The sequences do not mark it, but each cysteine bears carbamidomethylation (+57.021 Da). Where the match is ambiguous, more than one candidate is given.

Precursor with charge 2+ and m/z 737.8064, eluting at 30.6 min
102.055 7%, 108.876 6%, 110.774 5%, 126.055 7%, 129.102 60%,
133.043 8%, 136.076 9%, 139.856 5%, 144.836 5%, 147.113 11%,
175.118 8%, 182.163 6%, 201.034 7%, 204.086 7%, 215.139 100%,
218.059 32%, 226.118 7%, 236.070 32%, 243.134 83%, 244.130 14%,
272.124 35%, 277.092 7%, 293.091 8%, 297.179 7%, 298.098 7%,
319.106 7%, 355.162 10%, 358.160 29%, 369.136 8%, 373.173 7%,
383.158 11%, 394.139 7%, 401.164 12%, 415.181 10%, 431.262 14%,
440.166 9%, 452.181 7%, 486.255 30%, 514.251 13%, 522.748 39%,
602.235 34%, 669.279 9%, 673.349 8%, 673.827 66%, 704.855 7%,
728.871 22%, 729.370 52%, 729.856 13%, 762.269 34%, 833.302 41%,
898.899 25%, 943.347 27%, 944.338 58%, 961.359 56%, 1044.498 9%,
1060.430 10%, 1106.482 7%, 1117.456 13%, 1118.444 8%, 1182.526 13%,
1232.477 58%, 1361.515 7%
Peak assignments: 236.070 = y(2) +CG | 293.091 = y(3) +G | 394.139 = y(4) +T | 602.235 = y(6) +HA | 762.269 = y(7) +C | 833.302 = y(8) +A | 961.359 = y(9) +Q | 1060.430 = y(10) +V | 1117.456 = y(11) +G | 1232.477 = y(12) +D | 1361.515 = y(13) +E | 243.134 = b(2) +LE | 358.160 = b(3) +D | 415.181 = b(4) +G | 514.251 = b(5) +V | 1182.526 = b(11) | 218.059 = y(2)-H2O | 943.347 = y(9)-H2O | 944.338 = y(9)-NH3 | 215.139 = a(2) | 486.255 = a(5) | 272.124 = internal-DGV | 298.098 = internal-CH | 319.106 = internal-TGC | 369.136 = internal-ACH | 401.164 = internal-EDGV | 102.055 = Imm-E | 133.043 = Imm-C(cam)
Plausible peptides:
1. LEDGVQACHATGCG (very high, 99%)
Theoretical neutral mass: 1473.5977 Da
Bonds covered: 11 of 13
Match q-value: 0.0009
Protein match: IgGFc-binding protein (FCGBP, Q9Y6R7)
Peptide ends: one end was not made by the enzyme

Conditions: The digesting enzyme was trypsin.